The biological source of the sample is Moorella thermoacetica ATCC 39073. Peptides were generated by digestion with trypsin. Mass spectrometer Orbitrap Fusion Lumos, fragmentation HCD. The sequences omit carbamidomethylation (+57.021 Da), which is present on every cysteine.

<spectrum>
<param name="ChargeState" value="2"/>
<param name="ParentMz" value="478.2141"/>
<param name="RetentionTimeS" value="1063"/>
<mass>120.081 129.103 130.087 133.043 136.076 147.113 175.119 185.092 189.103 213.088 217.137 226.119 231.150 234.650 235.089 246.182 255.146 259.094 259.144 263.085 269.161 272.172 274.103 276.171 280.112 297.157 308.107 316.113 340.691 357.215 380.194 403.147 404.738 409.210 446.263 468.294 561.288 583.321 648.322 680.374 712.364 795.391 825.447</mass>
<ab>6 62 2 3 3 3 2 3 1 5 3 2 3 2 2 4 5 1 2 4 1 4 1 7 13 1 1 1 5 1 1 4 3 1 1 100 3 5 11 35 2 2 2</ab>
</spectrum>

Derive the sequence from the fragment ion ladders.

Converting the precursor at m/z 478.2141 (2+) to neutral mass gives 954.414 Da.

We read the y series from the C-terminus, starting from water plus a proton (19.018):
y1 147.113: +128.095 = K
y2 246.182: +99.069 = V
y? 561.288: +315.106 = perhaps E + W (order unknown)
y? 648.322: +87.034 = S
y? 795.391: +147.069 = F
What remains between the final y ion and the whole peptide (MH+)? 160.03 = C(+57.02)

Sequence with mass gaps: CFS[315.106]VK.

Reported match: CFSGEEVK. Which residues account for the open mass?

Gap 315.106 -> GEE (315.107)
Total: 954.412 Da calculated, 954.414 Da from the precursor.

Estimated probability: 0.99
Fragment annotation: immonium F 120.081, y1-H2O 129.103, y1-NH3 130.087, a1 133.043, y1 147.113, y2 246.182, a2 280.112, b2 308.107, y3-H2O 357.215, y5 561.288, y6 648.322, y7 795.391